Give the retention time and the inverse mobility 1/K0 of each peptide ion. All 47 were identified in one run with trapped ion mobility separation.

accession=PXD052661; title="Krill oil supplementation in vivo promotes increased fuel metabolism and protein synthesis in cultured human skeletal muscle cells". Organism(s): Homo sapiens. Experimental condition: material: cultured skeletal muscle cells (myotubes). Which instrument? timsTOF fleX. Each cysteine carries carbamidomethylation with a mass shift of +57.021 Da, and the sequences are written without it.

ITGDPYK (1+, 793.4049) RT 8.9 min; 1/K0 = 1.178
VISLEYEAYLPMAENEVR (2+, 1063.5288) RT 46.1 min; 1/K0 = 1.115
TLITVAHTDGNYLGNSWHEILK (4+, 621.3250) RT 36.8 min; 1/K0 = 0.884
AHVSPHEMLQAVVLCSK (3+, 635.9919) RT 26.7 min; 1/K0 = 0.862
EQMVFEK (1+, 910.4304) RT 14.7 min; 1/K0 = 1.236
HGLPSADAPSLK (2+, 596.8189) RT 15.4 min; 1/K0 = 0.868
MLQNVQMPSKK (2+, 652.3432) RT 13.7 min; 1/K0 = 0.901
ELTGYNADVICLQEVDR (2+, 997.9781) RT 35.4 min; 1/K0 = 1.073
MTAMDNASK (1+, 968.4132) RT 7.9 min; 1/K0 = 1.275
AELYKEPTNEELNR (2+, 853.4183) RT 15.3 min; 1/K0 = 0.993
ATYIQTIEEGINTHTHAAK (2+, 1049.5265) RT 27.6 min; 1/K0 = 1.185
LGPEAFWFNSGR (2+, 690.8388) RT 38.8 min; 1/K0 = 0.888
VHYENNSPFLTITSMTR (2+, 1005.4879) RT 33.2 min; 1/K0 = 1.072
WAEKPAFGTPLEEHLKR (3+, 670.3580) RT 21.9 min; 1/K0 = 0.906
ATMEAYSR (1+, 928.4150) RT 8.8 min; 1/K0 = 1.272
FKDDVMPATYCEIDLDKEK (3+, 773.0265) RT 27.0 min; 1/K0 = 0.936
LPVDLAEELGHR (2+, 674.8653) RT 29.4 min; 1/K0 = 0.923
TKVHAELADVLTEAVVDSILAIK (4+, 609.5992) RT 60.4 min; 1/K0 = 0.871
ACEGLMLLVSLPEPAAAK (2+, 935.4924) RT 51.3 min; 1/K0 = 1.030
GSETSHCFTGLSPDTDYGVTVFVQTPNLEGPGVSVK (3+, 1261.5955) RT 45.7 min; 1/K0 = 1.051
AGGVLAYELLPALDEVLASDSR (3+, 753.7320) RT 61.1 min; 1/K0 = 0.925
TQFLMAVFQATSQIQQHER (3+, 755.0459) RT 46.9 min; 1/K0 = 0.917
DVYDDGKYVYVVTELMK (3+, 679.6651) RT 48.0 min; 1/K0 = 0.862
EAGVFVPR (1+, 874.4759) RT 17.8 min; 1/K0 = 1.245
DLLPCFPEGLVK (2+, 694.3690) RT 42.2 min; 1/K0 = 0.906
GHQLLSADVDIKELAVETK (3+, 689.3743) RT 31.3 min; 1/K0 = 0.895
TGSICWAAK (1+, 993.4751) RT 15.9 min; 1/K0 = 1.276
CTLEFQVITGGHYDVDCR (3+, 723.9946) RT 32.7 min; 1/K0 = 0.913
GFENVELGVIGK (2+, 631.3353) RT 32.7 min; 1/K0 = 0.877
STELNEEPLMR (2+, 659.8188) RT 21.4 min; 1/K0 = 0.875
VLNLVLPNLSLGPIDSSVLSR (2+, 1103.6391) RT 58.6 min; 1/K0 = 1.150
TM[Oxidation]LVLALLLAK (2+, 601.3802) RT 52.0 min; 1/K0 = 0.892
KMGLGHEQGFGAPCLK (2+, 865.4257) RT 18.8 min; 1/K0 = 1.028
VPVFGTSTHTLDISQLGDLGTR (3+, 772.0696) RT 41.7 min; 1/K0 = 0.876
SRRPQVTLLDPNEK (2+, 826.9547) RT 14.7 min; 1/K0 = 0.988
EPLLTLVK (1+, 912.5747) RT 30.1 min; 1/K0 = 1.274
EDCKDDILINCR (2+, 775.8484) RT 17.2 min; 1/K0 = 0.959
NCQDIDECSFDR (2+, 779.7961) RT 16.1 min; 1/K0 = 0.930
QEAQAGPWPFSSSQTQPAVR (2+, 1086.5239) RT 31.1 min; 1/K0 = 1.126
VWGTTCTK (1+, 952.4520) RT 10.0 min; 1/K0 = 1.273
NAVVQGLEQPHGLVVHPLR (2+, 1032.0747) RT 26.9 min; 1/K0 = 1.167
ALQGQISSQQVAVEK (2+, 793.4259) RT 18.0 min; 1/K0 = 0.965
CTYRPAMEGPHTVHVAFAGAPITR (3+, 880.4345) RT 24.2 min; 1/K0 = 0.948
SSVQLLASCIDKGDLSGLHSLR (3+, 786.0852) RT 34.0 min; 1/K0 = 0.972
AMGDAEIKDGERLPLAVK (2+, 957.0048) RT 24.2 min; 1/K0 = 1.109
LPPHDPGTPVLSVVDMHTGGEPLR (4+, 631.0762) RT 32.6 min; 1/K0 = 0.864
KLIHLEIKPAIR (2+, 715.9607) RT 19.7 min; 1/K0 = 0.950